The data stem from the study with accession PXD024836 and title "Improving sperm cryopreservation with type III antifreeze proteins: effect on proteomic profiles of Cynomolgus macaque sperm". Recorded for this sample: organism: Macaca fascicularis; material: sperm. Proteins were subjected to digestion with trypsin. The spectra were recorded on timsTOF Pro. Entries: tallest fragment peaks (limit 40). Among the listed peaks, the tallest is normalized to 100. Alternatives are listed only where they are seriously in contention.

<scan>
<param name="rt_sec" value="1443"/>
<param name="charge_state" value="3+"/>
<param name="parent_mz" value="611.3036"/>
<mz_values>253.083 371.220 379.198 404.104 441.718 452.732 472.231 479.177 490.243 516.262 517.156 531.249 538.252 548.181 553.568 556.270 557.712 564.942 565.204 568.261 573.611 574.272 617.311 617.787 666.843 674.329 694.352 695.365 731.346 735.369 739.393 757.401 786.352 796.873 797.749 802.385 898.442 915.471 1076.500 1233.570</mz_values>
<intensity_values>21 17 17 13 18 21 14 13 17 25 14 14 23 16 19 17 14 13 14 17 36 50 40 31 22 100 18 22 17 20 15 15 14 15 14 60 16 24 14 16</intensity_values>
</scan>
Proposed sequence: IKEDISAC(+57.02)LQGTHGFR (very strong, 99%)
Mods: carbamidomethylation on C8 | Elemental formula: C78H126N24O25S | Theoretical neutral mass: 1830.9047 Da | Mass error: -8.6 ppm | Share of listed intensity explained: 45% | Measured neutral mass: 1830.889 Da | Residues whose order the peaks leave open: K2-E3, D4-I5, S6-A7, H13-R16
Assigned peaks: {"y6": 674.329, "y7": 802.385, "y5": 617.311, "y15+++": 573.611, "y4": 516.262, "y8": 915.471, "y9++": 538.252, "y13++": 731.346, "b3": 371.220, "y8-NH3": 898.442, "y11": 1233.570, "b7-H2O": 739.393, "b7": 757.401}